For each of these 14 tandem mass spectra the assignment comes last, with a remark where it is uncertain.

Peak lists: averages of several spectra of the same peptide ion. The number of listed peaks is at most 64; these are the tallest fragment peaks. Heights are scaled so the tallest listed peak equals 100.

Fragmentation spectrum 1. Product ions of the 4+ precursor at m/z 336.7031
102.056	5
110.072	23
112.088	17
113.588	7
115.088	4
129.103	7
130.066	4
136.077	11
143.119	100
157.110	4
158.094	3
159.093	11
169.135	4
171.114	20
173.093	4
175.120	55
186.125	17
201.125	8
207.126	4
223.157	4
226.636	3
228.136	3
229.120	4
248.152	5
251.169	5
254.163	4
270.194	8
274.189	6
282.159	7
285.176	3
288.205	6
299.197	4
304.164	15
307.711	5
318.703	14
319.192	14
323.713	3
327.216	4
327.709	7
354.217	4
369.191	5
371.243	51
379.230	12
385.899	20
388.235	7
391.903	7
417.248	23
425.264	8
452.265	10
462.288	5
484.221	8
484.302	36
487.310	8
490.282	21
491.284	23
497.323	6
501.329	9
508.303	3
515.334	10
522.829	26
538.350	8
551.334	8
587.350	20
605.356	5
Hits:
1. AVEAIRVPHPVR, probability 0.99
Matched intensity: 51%
Protein: Uncharacterized protein YigA (yigA, P23305)
Position in protein: 37-48
Taxon: Escherichia coli
Assigned peaks: 175.120 = y1, 274.189 = y2, 371.243 = y3, 186.125 = y3++, 508.303 = y4, 605.356 = y5, 487.310 = y8++, 522.829 = y9++, 587.350 = y10++, 391.903 = y10+++, 171.114 = b2, 157.110 = y1-H2O, 158.094 = y1-NH3, 354.217 = y3-NH3, 143.119 = a2, 201.125 = int VE-CO, 229.120 = int VE, 270.194 = int IR, 102.056 = imm E, 110.072 = imm H, 112.088 = imm R-NH3

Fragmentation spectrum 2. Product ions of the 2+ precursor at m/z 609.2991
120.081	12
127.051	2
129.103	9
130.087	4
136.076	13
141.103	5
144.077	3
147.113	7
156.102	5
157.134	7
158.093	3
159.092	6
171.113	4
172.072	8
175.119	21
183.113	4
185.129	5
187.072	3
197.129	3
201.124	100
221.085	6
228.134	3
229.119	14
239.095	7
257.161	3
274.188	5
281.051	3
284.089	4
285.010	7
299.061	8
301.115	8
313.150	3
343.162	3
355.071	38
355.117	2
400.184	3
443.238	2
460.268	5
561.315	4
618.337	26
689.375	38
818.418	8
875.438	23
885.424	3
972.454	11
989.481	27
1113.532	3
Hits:
1. DINGEAGTWVR, probability 0.99
Matched intensity: 66%
Assigned peaks: 175.119 = y1, 274.188 = y2, 460.268 = y3, 561.315 = y4, 618.337 = y5, 689.375 = y6, 818.418 = y7, 875.438 = y8, 989.481 = y9, 229.119 = b2, 343.162 = b3, 400.184 = b4, 158.093 = y1-NH3, 257.161 = y2-NH3, 443.238 = y3-NH3, 972.454 = y9-NH3, 201.124 = a2, 144.077 = int NG-CO, 172.072 = int NG, 187.072 = int GE, 228.134 = int IN, 301.115 = int NGE, 159.092 = imm W

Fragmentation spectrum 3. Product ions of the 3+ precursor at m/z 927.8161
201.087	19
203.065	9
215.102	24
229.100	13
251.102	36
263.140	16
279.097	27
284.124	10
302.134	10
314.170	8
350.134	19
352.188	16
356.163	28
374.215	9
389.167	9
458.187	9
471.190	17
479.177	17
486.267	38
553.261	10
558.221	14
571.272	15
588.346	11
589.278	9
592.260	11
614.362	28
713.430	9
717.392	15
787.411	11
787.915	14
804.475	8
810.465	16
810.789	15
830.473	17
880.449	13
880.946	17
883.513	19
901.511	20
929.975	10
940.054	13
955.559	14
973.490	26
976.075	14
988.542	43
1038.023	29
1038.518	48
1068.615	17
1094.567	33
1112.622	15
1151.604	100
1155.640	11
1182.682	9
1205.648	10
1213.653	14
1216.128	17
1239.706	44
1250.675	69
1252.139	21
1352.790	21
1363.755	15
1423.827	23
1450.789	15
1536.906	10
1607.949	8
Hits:
1. C(pyrocam)IVDSSGEALSAALAIGN(deam)IELVKPNQK, probability 0.90
Matched intensity: 16%
Protein: ATP-dependent 6-phosphofructokinase isozyme 2 (pfkB, P06999)
Position in protein: 163-189
Taxon: Escherichia coli
Assigned peaks: 486.267 = y4, 614.362 = y5, 713.430 = y6, 955.559 = y8, 976.075 = y19++, 1112.622 = y22++, 1213.653 = y24++, 356.163 = b3, 471.190 = b4, 558.221 = b5, 229.100 = a2

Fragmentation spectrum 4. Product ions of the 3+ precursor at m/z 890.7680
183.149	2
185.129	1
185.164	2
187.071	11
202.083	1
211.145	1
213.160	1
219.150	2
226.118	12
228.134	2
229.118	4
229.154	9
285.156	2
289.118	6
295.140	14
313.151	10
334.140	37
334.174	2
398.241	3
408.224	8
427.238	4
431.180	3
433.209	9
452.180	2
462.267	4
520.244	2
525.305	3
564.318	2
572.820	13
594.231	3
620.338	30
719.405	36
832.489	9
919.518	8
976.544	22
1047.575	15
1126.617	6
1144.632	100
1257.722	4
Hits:
1. DAFVSN(deam)NYDSLDALPAGSIVGTSSLR, probability 0.50
2. DAFVSNN(deam)YDSLDALPAGSIVGTSSLR, probability 0.50
The peaks do not settle the modification site.
Protein: Porphobilinogen deaminase (hemC, P06983)
Position in protein: 106-131
Taxon: Escherichia coli
Assigned peaks for the first candidate: 462.267 = y4, 620.338 = y6, 719.405 = y7, 832.489 = y8, 919.518 = y9, 976.544 = y10, 1047.575 = y11, 1144.632 = y12, 572.820 = y12++, 1257.722 = y13, 187.071 = b2, 334.140 = b3, 433.209 = b4, 520.244 = b5, 1126.617 = y12-H2O, 183.149 = int LP-CO, 185.129 = int AL, 185.164 = int IV-CO, 211.145 = int LP, 213.160 = int IV, 226.118 = int PAG, 229.118 = int LD, 313.151 = int PAGS, 334.174 = int FVS, 431.180 = int DSLD, 525.305 = int PAGSIV

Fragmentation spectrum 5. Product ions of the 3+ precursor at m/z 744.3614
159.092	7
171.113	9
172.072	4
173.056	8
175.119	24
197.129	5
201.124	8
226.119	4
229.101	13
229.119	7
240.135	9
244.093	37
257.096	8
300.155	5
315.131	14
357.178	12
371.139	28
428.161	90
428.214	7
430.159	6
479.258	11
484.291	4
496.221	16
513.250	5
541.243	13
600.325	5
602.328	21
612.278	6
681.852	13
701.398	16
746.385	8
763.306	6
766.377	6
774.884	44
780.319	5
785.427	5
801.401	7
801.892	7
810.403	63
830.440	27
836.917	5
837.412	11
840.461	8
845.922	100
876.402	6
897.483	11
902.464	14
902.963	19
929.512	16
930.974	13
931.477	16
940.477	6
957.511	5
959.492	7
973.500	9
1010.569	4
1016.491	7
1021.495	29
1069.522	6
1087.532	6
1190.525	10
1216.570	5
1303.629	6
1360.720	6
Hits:
1. C(pyrocam)LNGLAAGEYLEGHTSMIRR, probability 0.99
Matched intensity: 60%
Protein: Gamma-aminobutyraldehyde dehydrogenase (patD, P77674)
Position in protein: 117-136
Taxon: Escherichia coli
Assigned peaks: 175.119 = y1, 957.511 = y8, 479.258 = y8++, 600.325 = y10++, 681.852 = y11++, 774.884 = y13++, 810.403 = y14++, 845.922 = y15++, 902.464 = y16++, 930.974 = y17++, 257.096 = b2, 371.139 = b3, 428.161 = b4, 541.243 = b5, 612.278 = b6, 940.477 = y8-NH3, 1069.522 = y9-NH3, 766.377 = y13-NH3++, 801.401 = y14-H2O++, 801.892 = y14-NH3++, 836.917 = y15-H2O++, 837.412 = y15-NH3++, 229.101 = a2, 513.250 = a5, 171.113 = int GL, 172.072 = int NG, 300.155 = int LEG, 902.963 = y16++ isotope, 931.477 = y17++ isotope

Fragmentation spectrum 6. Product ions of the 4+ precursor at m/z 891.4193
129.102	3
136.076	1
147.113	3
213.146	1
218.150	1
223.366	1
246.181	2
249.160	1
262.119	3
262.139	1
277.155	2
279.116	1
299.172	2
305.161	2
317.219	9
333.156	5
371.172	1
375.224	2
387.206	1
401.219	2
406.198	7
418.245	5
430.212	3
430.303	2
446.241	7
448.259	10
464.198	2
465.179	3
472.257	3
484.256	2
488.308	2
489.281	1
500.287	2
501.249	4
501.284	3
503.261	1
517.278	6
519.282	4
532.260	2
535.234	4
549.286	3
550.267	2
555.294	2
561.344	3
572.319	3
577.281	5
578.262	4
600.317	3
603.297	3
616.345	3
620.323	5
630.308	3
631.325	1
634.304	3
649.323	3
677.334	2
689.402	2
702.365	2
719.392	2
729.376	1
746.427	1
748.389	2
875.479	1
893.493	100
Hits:
1. C(cam)VRN(deam)DYGM(ox)PEQVQFWSVADN(deam)VRFGGALMAVK, probability 0.85
2. something else, probability 0.15
Matched intensity: 54%
Protein: USG-1 protein (usg, P08390)
Position in protein: 296-326
Taxon: Escherichia coli
Assigned peaks: 147.113 = y1, 246.181 = y2, 317.219 = y3, 448.259 = y4, 561.344 = y5, 689.402 = y7, 746.427 = y8, 893.493 = y9, 129.102 = y1-H2O, 262.119 = int FGG, 299.172 = int GGAL, 333.156 = int FGGA, 387.206 = int ALMA, 465.179 = int YGM(ox)P, 503.261 = int QVQF, 136.076 = imm Y

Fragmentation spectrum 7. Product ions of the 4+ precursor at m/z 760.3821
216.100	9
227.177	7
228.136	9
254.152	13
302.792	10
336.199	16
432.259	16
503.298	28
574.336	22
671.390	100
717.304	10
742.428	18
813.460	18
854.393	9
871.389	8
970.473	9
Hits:
1. ASIN(deam)TDDPGVQGVDIIHEYTVAAPAAGLSR, probability 0.55
2. something else, probability 0.45
Assigned peaks: 432.259 = y4, 503.298 = y5, 574.336 = y6, 671.390 = y7, 336.199 = y7++, 742.428 = y8, 813.460 = y9, 254.152 = b3-H2O, 227.177 = int II, 228.136 = int VQ

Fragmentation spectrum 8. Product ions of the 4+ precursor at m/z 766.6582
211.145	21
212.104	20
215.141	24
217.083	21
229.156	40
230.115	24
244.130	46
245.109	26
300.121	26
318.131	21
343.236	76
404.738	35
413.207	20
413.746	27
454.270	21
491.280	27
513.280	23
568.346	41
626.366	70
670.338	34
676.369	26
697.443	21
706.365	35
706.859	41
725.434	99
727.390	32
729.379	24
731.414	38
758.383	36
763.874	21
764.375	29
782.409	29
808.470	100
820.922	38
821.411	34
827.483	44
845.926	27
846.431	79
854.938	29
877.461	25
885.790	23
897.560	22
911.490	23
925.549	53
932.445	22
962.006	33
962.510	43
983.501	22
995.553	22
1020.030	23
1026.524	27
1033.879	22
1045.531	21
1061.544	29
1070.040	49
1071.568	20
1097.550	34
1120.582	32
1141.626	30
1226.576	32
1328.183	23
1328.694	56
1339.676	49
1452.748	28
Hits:
1. AVRGELVTVSETLQQILENHDYPQPVK, probability 0.99
Matched intensity: 63%
Protein: 33 kDa chaperonin (hslO, P0A6Y5)
Position in protein: 16-42
Taxon: Escherichia coli
Assigned peaks: 343.236 = y3, 568.346 = y5, 731.414 = y6, 846.431 = y7, 983.501 = y8, 1097.550 = y9, 1226.576 = y10, 1339.676 = y11, 670.338 = y11++, 1452.748 = y12, 854.938 = y14++, 911.490 = y15++, 962.006 = y16++, 1026.524 = y17++, 1070.040 = y18++, 513.280 = b5, 626.366 = b6, 725.434 = b7, 413.746 = b8++, 925.549 = b9, 1141.626 = b11, 229.156 = y2-NH3, 454.270 = y4-NH3, 782.409 = y13-NH3++, 845.926 = y14-H2O++, 1061.544 = y18-NH3++, 808.470 = b8-H2O, 404.738 = b8-H2O++, 995.553 = b10-NH3, 697.443 = a7, 897.560 = a9, 215.141 = int TL, 217.083 = int SE, 300.121 = int SET-H2O, 318.131 = int SET, 962.510 = y16++ isotope

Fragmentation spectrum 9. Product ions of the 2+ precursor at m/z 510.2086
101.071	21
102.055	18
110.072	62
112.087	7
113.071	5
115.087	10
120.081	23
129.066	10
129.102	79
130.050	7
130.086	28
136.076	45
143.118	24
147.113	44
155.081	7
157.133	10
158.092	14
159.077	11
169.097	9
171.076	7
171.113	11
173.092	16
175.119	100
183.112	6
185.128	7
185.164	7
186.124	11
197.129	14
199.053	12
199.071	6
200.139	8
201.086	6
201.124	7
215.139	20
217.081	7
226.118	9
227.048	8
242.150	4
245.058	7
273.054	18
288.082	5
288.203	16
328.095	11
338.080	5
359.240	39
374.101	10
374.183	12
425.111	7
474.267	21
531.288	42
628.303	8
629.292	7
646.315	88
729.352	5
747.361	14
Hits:
1. C(pyrocam)ETN(deam)GDAIR, probability 0.99
Matched intensity: 42%
Protein: Malonyl CoA-acyl carrier protein transacylase (fabD, P0AAI9)
Position in protein: 236-244
Taxon: Escherichia coli
Assigned peaks: 175.119 = y1, 288.203 = y2, 359.240 = y3, 474.267 = y4, 531.288 = y5, 646.315 = y6, 747.361 = y7, 374.183 = y7++, 273.054 = b2, 374.101 = b3, 158.092 = y1-NH3, 628.303 = y6-H2O, 629.292 = y6-NH3, 729.352 = y7-H2O, 245.058 = a2, 288.082 = int N(deam)GD, 102.055 = imm E, 112.087 = imm R-NH3

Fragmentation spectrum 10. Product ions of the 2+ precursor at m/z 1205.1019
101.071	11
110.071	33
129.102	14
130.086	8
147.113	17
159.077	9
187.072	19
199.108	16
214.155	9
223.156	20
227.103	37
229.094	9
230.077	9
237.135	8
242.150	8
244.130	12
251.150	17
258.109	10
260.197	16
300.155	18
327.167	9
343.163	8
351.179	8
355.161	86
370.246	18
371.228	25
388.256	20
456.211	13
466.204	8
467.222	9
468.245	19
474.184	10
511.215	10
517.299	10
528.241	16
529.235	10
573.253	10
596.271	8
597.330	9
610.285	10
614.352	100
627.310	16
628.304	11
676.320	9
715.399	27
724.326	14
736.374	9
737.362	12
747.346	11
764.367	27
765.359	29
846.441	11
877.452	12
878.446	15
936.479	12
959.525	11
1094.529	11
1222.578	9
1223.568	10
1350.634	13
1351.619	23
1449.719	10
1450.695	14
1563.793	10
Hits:
1. DALNN(deam)VHITDEQVLMTPEQLK, probability 0.70
2. DALN(deam)NVHITDEQVLMTPEQLK, probability 0.30
The peaks do not settle the modification site.
Protein: Phospho-2-dehydro-3-deoxyheptonate aldolase, Tyr-sensitive (aroF, P00888)
Position in protein: 4-24
Taxon: Escherichia coli
Assigned peaks for the first candidate: 147.113 = y1, 260.197 = y2, 388.256 = y3, 517.299 = y4, 614.352 = y5, 715.399 = y6, 846.441 = y7, 959.525 = y8, 187.072 = b2, 300.155 = b3, 529.235 = b5, 628.304 = b6, 765.359 = b7, 878.446 = b8, 1094.529 = b10, 1223.568 = b11, 1351.619 = b12, 676.320 = b12++, 1450.695 = b13, 1563.793 = b14, 129.102 = y1-H2O, 130.086 = y1-NH3, 370.246 = y3-H2O, 371.228 = y3-NH3, 597.330 = y5-NH3, 511.215 = b5-H2O, 610.285 = b6-H2O, 747.346 = b7-H2O, 159.077 = a2, 737.362 = a7, 199.108 = int TP, 214.155 = int QL-CO, 223.156 = int HI-CO, 227.103 = int PE, 230.077 = int NN(deam), 237.135 = int VH, 242.150 = int QL, 251.150 = int HI, 258.109 = int EQ, 343.163 = int LNN(deam), 355.161 = int PEQ, 456.211 = int TPEQ, 466.204 = int NN(deam)VH, 467.222 = int HITD, 468.245 = int PEQL, 474.184 = int TDEQ, 101.071 = imm Q, 110.071 = imm H

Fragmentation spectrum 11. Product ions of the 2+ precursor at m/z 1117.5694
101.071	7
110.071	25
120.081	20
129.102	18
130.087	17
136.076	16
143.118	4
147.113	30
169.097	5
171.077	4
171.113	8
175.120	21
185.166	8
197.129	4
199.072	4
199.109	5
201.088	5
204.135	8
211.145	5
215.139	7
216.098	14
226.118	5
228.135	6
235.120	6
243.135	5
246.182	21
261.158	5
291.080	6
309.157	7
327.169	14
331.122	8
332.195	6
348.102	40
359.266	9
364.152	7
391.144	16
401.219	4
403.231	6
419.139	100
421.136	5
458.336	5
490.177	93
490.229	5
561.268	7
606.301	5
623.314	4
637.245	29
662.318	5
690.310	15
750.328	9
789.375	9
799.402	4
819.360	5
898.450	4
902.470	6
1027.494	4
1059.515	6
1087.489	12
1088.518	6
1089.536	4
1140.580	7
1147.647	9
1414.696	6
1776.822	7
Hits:
1. C(pyrocam)FGAAFLSLHPTQYAEVLVK, probability 0.99
Matched intensity: 74%
Protein: Phosphoenolpyruvate carboxykinase (ATP) (pckA, P22259)
Position in protein: 408-427
Taxon: Escherichia coli
Assigned peaks: 147.113 = y1, 246.182 = y2, 359.266 = y3, 458.336 = y4, 1147.647 = y10, 291.080 = b2, 348.102 = b3, 419.139 = b4, 490.177 = b5, 637.245 = b6, 750.328 = b7, 1776.822 = b16, 129.102 = y1-H2O, 130.087 = y1-NH3, 391.144 = a4, 171.113 = int PT-CO, 199.109 = int PT, 201.088 = int AE, 235.120 = int HP, 261.158 = int FL, 309.157 = int PTQ-H2O, 327.169 = int PTQ, 332.195 = int AFL, 364.152 = int YAE, 403.231 = int AAFL, 490.229 = int PTQY, 561.268 = int PTQYA, 690.310 = int PTQYAE, 101.071 = imm Q, 110.071 = imm H, 120.081 = imm F, 136.076 = imm Y

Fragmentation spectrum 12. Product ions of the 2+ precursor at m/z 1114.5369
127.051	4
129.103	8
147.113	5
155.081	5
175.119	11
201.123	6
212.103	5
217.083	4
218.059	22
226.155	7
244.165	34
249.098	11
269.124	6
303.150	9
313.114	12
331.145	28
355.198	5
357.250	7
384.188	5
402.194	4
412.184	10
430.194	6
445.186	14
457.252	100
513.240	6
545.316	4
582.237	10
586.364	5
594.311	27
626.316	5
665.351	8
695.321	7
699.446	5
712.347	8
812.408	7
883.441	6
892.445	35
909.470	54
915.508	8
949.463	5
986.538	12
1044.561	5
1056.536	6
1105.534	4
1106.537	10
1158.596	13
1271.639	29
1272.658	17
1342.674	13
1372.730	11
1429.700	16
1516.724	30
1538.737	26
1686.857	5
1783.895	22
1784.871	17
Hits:
1. C(cam)GINPGLSSAGTGFPFAHPANR, probability 0.99
Matched intensity: 71%
Protein: G/U mismatch-specific DNA glycosylase (mug, P0A9H1)
Position in protein: 15-36
Taxon: Escherichia coli
Assigned peaks: 175.119 = y1, 457.252 = y4, 594.311 = y5, 665.351 = y6, 812.408 = y7, 909.470 = y8, 1056.536 = y9, 1271.639 = y12, 1342.674 = y13, 1429.700 = y14, 1516.724 = y15, 1686.857 = y17, 1783.895 = y18, 892.445 = y18++, 949.463 = y19++, 218.059 = b2, 331.145 = b3, 445.186 = b4, 712.347 = b7, 883.441 = y18-H2O++, 582.237 = b6-NH3, 695.321 = b7-NH3, 303.150 = a3, 1105.534 = precursor-H2O++, 155.081 = int PG, 201.123 = int LS, 212.103 = int NP, 269.124 = int NPG, 355.198 = int PGLS, 1272.658 = y12 isotope, 1784.871 = y18 isotope

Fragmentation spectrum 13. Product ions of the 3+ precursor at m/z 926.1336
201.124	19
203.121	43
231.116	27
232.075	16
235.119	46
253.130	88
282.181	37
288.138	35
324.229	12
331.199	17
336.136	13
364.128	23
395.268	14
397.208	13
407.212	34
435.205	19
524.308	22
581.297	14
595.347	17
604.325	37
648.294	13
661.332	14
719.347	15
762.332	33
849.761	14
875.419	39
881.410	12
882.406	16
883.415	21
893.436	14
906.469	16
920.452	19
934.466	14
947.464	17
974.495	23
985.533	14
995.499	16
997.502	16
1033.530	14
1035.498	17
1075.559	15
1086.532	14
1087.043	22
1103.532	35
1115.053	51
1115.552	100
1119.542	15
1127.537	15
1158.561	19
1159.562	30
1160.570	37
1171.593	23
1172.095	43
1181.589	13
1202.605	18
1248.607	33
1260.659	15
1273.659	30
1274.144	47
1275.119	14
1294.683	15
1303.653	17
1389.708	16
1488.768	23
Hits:
1. APILEALN(deam)DLGYEKPSPIQAEC(cam)IPH, probability 0.90
Matched intensity: 18%
Protein: ATP-dependent RNA helicase DeaD (deaD, P0A9P6)
Position in protein: 15-39
Taxon: Escherichia coli
Assigned peaks: 253.130 = y2, 1248.607 = y11, 282.181 = b3, 395.268 = b4, 524.308 = b5, 595.347 = b6, 235.119 = y2-H2O, 920.452 = precursor-NH3+++
Apparently also in the isolation window: VMGFIGGTSDRPAPISDKEVDAIMNR, 3+, precursor 926.13. Ions: 231.116 = b2, 288.138 = b3, 435.205 = b4, 604.325 = y5, 719.347 = y6, 947.464 = y8, 1075.559 = y9

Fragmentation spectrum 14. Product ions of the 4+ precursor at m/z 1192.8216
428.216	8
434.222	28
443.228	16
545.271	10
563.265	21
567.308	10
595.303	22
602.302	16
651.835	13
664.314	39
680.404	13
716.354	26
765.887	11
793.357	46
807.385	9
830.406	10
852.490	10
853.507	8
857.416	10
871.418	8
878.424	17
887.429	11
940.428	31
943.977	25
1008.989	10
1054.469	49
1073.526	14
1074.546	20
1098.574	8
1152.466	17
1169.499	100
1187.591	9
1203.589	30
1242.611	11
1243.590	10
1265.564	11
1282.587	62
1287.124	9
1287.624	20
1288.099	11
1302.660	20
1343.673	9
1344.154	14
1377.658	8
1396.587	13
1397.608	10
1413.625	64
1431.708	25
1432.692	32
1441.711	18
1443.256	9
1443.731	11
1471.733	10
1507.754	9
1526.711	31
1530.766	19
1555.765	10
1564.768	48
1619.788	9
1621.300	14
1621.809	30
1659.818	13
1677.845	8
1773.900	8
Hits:
1. ASWLHPDAPVEVEVEN(deam)LEELDEALKAGADIIMLDNFETEQMR, probability 0.99
Matched intensity: 73%
Protein: Nicotinate-nucleotide pyrophosphorylase [carboxylating] (nadC, P30011)
Position in protein: 203-244
Taxon: Escherichia coli
Assigned peaks: 434.222 = y3, 563.265 = y4, 664.314 = y5, 793.357 = y6, 940.428 = y7, 1054.469 = y8, 1169.499 = y9, 1282.587 = y10, 1413.625 = y11, 1526.711 = y12, 1619.788 = y28++, 595.303 = b5, 807.385 = b7, 878.424 = b8, 1074.546 = b10, 1203.589 = b11, 602.302 = b11++, 1302.660 = b12, 651.835 = b12++, 1431.708 = b13, 716.354 = b13++, 1530.766 = b14, 765.887 = b14++, 1659.818 = b15, 830.406 = b15++, 1008.989 = b18++, 1344.154 = b24++, 1443.731 = b26++, 1507.754 = b28++, 1621.809 = b30++, 1152.466 = y9-NH3, 1265.564 = y10-NH3, 1396.587 = y11-NH3, 1432.692 = y25-NH3++, 1243.590 = b22-NH3++, 567.308 = a5, 1397.608 = y11-NH3 isotope

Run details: Origin (species): Escherichia coli. Note that fragmentation was by HCD.